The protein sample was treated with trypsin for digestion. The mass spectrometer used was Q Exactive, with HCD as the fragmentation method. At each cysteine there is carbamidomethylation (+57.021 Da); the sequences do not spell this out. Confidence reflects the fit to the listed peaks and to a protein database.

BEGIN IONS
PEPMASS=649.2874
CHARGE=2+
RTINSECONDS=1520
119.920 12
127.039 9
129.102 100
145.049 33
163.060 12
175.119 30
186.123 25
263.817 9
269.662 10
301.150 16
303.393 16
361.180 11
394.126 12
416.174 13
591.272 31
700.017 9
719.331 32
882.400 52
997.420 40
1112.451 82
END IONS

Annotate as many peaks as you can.
* 175.119 = y1 +R
* 361.180 = y3 +AD
* 591.272 = y5 +TE
* 719.331 = y6 +Q
* 882.400 = y7 +Y
* 997.420 = y8 +D
* 1112.451 = y9 +D
* 186.123 = b2 +GK
* 301.150 = b3 +D
* 416.174 = b4 +D
* 394.126 = int(DDY)

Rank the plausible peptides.
1) GKDDYQTEADR - high